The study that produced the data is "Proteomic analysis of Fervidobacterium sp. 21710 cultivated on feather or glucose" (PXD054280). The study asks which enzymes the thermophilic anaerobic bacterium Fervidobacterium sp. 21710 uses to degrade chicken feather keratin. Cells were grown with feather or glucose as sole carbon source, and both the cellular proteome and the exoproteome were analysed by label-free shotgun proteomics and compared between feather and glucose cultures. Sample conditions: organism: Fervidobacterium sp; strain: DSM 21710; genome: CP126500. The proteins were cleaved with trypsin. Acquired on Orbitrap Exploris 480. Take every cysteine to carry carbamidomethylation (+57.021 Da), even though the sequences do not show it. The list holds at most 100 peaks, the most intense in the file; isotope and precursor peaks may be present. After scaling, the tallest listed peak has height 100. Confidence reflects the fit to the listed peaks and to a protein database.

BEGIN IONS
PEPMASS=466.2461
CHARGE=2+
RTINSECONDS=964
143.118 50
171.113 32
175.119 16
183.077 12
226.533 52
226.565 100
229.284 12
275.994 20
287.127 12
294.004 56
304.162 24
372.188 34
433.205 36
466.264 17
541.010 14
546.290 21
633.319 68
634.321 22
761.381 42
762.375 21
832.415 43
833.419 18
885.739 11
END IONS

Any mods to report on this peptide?
Nope.

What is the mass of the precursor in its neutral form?
First m/z − 1.00728, then × 2: 930.478 Da.

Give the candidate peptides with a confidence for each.
VAQSIEER (almost certain, 99%)

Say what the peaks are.
633.319 y5
143.118 a2
832.415 y7
761.381 y6
433.205 y3
372.188 y6-H2O^2
171.113 b2
304.162 y2
634.321 y5 13C
546.290 y4
833.419 y7 13C
175.119 y1

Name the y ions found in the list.
y1, y2, y3, y4, y5, y6 and y7.

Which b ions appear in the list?
b2.

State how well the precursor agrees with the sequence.
Theoretical m/z 466.2458; mass error +0.6 ppm.